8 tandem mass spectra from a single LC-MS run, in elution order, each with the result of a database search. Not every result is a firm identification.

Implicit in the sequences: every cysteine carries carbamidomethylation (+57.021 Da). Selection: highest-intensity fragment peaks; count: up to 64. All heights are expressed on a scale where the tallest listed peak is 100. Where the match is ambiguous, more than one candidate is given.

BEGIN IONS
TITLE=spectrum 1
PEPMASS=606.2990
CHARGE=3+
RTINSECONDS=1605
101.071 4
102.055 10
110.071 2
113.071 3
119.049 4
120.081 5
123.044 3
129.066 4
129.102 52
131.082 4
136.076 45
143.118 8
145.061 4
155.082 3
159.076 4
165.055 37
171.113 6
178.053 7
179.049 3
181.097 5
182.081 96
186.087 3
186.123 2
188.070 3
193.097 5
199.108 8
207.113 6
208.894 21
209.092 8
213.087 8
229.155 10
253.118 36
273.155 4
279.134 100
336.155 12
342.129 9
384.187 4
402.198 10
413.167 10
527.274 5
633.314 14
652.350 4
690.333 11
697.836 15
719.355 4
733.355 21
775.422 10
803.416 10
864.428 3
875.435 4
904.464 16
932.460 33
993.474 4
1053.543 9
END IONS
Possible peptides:
- SGKEPNRGINPDEAVAY [0.99]
PTMs: none | Matched intensity: 40%
Assignments:
102.055 → imm. E
136.076 → imm. Y
145.061 → b2
182.081 → y1
253.118 → y2
273.155 → b3
342.129 → internal-PDE
384.187 → b4-H2O
402.198 → b4
413.167 → internal-PDEA
527.274 → b10++
633.314 → b12++
652.350 → internal-PNRGIN
697.836 → b13++
733.355 → b14++
1053.543 → b10

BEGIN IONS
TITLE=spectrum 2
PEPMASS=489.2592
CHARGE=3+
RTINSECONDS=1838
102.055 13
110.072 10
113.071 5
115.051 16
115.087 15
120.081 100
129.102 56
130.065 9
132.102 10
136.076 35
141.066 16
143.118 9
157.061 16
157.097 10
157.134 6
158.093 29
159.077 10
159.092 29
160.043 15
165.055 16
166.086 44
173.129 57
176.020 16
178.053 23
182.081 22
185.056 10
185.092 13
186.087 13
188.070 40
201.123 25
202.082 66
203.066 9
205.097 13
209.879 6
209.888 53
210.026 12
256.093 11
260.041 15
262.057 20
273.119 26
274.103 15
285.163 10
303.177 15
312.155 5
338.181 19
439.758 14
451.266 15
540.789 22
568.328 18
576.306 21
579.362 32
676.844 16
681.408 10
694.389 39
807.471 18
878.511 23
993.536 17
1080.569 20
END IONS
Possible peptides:
- ISNASDAIDKIRY [0.50]
- ISNASDALDKIRY [0.50]
Assignments (first sequence):
136.076 → imm. Y
173.129 → a2
182.081 → y1
201.123 → b2
256.093 → internal-ASD-H2O
273.119 → internal-SNA
274.103 → internal-ASD
338.181 → y2
439.758 → y7++
451.266 → y3
540.789 → y9++
576.306 → y10++
579.362 → y4
676.844 → y12++
694.389 → y5
807.471 → y6
878.511 → y7
993.536 → y8
1080.569 → y9

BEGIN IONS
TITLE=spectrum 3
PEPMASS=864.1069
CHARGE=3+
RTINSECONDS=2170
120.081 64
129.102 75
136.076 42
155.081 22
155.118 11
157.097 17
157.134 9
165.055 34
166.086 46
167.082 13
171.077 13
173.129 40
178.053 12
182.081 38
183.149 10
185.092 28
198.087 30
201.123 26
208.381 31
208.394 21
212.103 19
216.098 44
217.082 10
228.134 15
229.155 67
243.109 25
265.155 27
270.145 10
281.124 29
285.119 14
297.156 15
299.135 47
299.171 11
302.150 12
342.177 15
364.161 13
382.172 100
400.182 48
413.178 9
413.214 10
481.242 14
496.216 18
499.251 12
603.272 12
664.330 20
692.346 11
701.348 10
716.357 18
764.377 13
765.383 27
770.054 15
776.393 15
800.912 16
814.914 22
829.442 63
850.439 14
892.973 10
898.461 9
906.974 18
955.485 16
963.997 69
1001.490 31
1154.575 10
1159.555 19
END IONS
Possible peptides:
- TDTERLIGDSAKNQVALNPSNTVF [0.99]
PTMs: none | Matched intensity: 43%
Assignments:
120.081 → imm. F
166.086 → y1
217.082 → b2
265.155 → y2
281.124 → internal-NPS-H2O
299.135 → internal-NPS
299.171 → internal-QVA
342.177 → internal-NQV
400.182 → internal-PSNT
413.178 → internal-NPSN
413.214 → internal-NQVA
499.251 → internal-PSNTV
603.272 → b5
664.330 → y6
692.346 → b13-H2O++
701.348 → b13++
716.357 → b6
765.383 → b14++
814.914 → b15++
829.442 → b7
850.439 → b16++
898.461 → b17-NH3++
906.974 → b17++
955.485 → b18-NH3++
963.997 → b18++
1001.490 → b9
1154.575 → b22-H2O++
1159.555 → b11

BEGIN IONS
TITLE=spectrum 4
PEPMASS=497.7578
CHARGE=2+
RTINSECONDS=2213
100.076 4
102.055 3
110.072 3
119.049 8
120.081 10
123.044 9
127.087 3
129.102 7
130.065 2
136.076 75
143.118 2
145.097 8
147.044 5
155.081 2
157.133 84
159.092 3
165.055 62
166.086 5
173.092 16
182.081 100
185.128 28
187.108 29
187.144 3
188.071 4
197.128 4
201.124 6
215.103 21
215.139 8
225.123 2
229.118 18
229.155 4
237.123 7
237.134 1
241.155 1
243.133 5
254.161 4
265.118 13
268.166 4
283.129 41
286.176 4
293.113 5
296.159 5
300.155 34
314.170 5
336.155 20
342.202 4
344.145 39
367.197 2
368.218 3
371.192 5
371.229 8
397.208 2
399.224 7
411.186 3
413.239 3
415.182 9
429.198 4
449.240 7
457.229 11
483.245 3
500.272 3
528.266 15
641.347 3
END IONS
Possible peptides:
- ALDVEIATY [0.98]
PTMs: none | Matched intensity: 77%
Assignments:
102.055 → imm. E
136.076 → imm. Y
145.097 → internal-AT-CO
155.081 → internal-AT-H2O
157.133 → a2
173.092 → internal-AT
182.081 → y1
185.128 → b2
187.108 → internal-DV-CO
201.124 → internal-LD-CO
215.103 → internal-DV
215.139 → internal-EI-CO
225.123 → internal-EI-H2O
229.118 → internal-LD
243.133 → internal-EI
265.118 → y2-H2O
268.166 → internal-IAT-H2O
283.129 → y2
286.176 → internal-IAT
296.159 → internal-EIA-H2O
300.155 → b3
314.170 → internal-EIA
336.155 → y3-H2O
342.202 → internal-VEI
344.145 → internal-DVE
371.229 → a4
399.224 → b4
413.239 → internal-VEIA
449.240 → y4-H2O
457.229 → internal-LDVE
500.272 → a5
528.266 → b5
641.347 → b6

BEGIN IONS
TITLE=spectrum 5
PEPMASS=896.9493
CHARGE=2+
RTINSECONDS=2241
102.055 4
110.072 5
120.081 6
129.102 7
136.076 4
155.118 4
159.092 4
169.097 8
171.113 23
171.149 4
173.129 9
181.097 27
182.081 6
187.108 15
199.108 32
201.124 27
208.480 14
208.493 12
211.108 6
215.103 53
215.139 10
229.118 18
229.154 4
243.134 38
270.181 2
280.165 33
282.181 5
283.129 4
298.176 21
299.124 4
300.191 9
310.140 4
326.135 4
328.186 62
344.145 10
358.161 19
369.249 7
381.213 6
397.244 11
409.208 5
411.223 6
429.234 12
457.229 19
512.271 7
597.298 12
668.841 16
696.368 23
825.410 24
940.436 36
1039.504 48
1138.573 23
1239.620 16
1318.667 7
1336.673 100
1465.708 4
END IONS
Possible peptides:
- VDLEPTVVDEVRTGTY [0.99]
PTMs: none | Matched intensity: 87%
Assignments:
102.055 → imm. E
136.076 → imm. Y
171.113 → internal-PT-CO
173.129 → internal-TV-CO
181.097 → internal-PT-H2O
182.081 → y1
187.108 → a2
199.108 → internal-PT
201.124 → internal-TV
215.103 → b2
215.139 → internal-LE-CO
229.118 → internal-DL
243.134 → internal-LE
280.165 → internal-PTV-H2O
283.129 → y2
298.176 → internal-PTV
300.191 → a3
326.135 → internal-VDE-H2O
328.186 → b3
344.145 → internal-VDE
358.161 → internal-DLE
397.244 → internal-PTVV
429.234 → a4
457.229 → b4
512.271 → internal-PTVVD
597.298 → y5
668.841 → y12++
696.368 → y6
825.410 → y7
940.436 → y8
1039.504 → y9
1138.573 → y10
1239.620 → y11
1318.667 → y12-H2O
1336.673 → y12
1465.708 → y13

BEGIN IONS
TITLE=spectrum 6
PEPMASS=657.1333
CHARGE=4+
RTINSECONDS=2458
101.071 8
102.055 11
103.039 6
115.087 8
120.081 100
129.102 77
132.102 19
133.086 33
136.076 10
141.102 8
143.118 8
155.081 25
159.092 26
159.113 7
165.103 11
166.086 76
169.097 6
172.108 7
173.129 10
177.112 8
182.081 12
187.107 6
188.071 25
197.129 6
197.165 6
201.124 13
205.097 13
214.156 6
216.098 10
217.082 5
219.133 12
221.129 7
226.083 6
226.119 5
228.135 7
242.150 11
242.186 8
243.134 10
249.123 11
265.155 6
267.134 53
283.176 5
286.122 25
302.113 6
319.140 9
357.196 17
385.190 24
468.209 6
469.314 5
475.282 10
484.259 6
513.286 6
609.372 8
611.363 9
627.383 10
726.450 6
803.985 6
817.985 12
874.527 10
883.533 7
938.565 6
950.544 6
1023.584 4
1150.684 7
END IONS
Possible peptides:
- KIGGIGTVPVGRVETGILKPGMVVTF [0.90]
PTMs: none | Matched intensity: 43%
Assignments:
102.055 → imm. E
120.081 → imm. F
141.102 → b3-H2O++
166.086 → y1
228.135 → internal-IGG
242.186 → b2
249.123 → y2-H2O
267.134 → y2
283.176 → internal-KPG
286.122 → internal-PGM
385.190 → internal-PGMV
469.314 → b5
484.259 → internal-PGMVV
609.372 → b7-H2O
627.383 → b7
726.450 → b8
817.985 → b17++
874.527 → b18++
938.565 → b19++
950.544 → y18++

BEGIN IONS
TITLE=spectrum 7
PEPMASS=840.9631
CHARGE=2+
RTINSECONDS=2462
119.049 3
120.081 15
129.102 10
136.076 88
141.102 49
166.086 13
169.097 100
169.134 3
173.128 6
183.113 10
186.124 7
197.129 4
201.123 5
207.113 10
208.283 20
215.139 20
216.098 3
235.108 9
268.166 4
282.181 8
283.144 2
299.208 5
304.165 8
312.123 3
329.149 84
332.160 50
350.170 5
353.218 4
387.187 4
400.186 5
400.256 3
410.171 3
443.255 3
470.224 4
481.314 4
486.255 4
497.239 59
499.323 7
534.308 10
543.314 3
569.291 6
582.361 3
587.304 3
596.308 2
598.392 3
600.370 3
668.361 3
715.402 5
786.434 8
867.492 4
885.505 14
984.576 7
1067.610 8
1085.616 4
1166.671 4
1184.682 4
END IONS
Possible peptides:
- LGKTVTDAVVTVPAYF [0.99]
PTMs: none | Matched intensity: 86%
Assignments:
120.081 → imm. F
136.076 → imm. Y
141.102 → internal-PA-CO
166.086 → y1
169.097 → internal-PA
169.134 → internal-VP-CO
173.128 → internal-TV-CO
183.113 → internal-TV-H2O
186.124 → internal-GK
197.129 → internal-VP
201.123 → internal-TV
207.113 → internal-AY-CO
235.108 → internal-AY
268.166 → internal-VPA
282.181 → b3-NH3
299.208 → b3
329.149 → y2
332.160 → internal-PAY
387.187 → internal-VTDA
400.186 → y3
400.256 → b4
443.255 → b9++
481.314 → b5-H2O
497.239 → y4
499.323 → b5
534.308 → b11-H2O++
543.314 → b11++
582.361 → b6-H2O
596.308 → y5
600.370 → b6
715.402 → b7
786.434 → b8
867.492 → b9-H2O
885.505 → b9
984.576 → b10
1067.610 → b11-H2O
1085.616 → b11
1166.671 → b12-H2O
1184.682 → b12

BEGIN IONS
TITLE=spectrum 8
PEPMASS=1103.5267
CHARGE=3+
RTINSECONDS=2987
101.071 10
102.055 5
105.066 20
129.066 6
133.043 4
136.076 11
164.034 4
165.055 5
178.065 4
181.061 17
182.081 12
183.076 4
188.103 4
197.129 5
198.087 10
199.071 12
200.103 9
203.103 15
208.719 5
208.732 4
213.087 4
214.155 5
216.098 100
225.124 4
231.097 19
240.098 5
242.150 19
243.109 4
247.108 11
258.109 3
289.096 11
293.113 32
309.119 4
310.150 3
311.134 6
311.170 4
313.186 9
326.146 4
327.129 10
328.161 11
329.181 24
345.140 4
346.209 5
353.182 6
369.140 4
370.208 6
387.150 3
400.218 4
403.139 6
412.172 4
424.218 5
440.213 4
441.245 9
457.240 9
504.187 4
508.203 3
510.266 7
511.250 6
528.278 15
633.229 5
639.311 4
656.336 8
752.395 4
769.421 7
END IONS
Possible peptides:
- SQIQAQISALEEQLQQIRAETECQNTEY [0.90]
PTMs: only the fixed ones | Matched intensity: 79% | From protein: Keratin, type I cytoskeletal 10 (KRT10, P13645)
Assignments:
101.071 → imm. Q
102.055 → imm. E
133.043 → imm. C(cam)
136.076 → imm. Y
182.081 → y1
188.103 → a2
198.087 → b2-H2O
199.071 → b2-NH3
200.103 → internal-QA
203.103 → internal-ET-CO
213.087 → internal-ET-H2O
214.155 → internal-QI-CO
216.098 → b2
231.097 → internal-ET
240.098 → internal-EQ-H2O
242.150 → internal-QI
243.109 → internal-QN
258.109 → internal-EQ
289.096 → internal-CQ
293.113 → y2-H2O
311.170 → b3-H2O
313.186 → internal-IQA
327.129 → internal-NTE-H2O
328.161 → internal-QAQ
329.181 → b3
345.140 → internal-NTE
369.140 → internal-EEQ-H2O
370.208 → internal-QIQ
387.150 → internal-EEQ
400.218 → internal-AQIS
403.139 → internal-CQN
412.172 → y3
440.213 → b4-NH3
441.245 → internal-QIQA
457.240 → b4
504.187 → internal-CQNT
508.203 → y4-H2O
510.266 → b5-H2O
511.250 → b5-NH3
528.278 → b5
639.311 → b6-NH3
656.336 → b6
752.395 → b7-NH3
769.421 → b7

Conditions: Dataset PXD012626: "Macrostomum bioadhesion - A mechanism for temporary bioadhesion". The origin of the sample is Macrostomum lignano. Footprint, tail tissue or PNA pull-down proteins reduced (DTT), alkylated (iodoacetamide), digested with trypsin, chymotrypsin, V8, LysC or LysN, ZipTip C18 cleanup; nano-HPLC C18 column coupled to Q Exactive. The sample: strain: DV1; material: adhesive footprints. The proteins had been digested by chymotrypsin. For these measurements the instrument was Q Exactive and fragmentation was done by HCD.